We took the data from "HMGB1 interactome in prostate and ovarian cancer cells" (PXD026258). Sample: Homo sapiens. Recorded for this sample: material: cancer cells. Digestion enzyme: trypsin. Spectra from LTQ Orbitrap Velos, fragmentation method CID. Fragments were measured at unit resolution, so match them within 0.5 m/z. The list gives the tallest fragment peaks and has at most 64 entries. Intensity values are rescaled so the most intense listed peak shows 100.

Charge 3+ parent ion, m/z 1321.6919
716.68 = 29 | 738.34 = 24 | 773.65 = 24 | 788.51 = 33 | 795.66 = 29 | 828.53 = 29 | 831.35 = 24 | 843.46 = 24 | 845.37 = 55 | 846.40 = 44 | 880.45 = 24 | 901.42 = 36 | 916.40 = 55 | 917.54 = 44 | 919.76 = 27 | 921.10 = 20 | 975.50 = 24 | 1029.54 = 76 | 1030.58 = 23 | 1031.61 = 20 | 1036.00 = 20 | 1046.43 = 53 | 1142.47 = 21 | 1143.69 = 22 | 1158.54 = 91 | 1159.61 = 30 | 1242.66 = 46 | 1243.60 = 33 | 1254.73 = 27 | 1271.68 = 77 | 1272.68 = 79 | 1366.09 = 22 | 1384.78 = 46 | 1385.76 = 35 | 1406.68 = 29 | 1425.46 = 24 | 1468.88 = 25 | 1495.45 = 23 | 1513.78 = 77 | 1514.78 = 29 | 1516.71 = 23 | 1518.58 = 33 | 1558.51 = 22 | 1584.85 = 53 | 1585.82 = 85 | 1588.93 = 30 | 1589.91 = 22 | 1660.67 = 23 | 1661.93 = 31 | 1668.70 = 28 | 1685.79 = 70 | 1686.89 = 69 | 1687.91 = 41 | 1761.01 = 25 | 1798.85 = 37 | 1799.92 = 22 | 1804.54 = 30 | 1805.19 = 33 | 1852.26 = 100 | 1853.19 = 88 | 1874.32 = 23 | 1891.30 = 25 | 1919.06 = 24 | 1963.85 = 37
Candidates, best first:
1. GNYAERVGAGAPVYLAAVLEYLTAEILELAGNAARDNK | 0.99
Modifications: none
Monoisotopic mass: 3962.0538 Da
Precursor error: +0.0 ppm
Explained intensity: 51%
Bonds covered: 17 of 37
Ion assignments:
mz,ion
788.51,y7
845.37,y8
916.40,y9
1029.54,y10
1158.54,y11
1271.68,y12
1384.78,y13
1513.78,y14
1584.85,y15
1685.79,y16
843.46,y16 2+
1798.85,y17
975.50,b10
1046.43,b11
1242.66,b13
795.66,b16 2+
880.45,b18 2+
1852.26,b36 2+
901.42,b9-NH3
1030.58,y10 iso1
1159.61,y11 iso1
1243.60,b13 iso1
1385.76,y13 iso1
1514.78,y14 iso1
1686.89,y16 iso1
1799.92,y17 iso1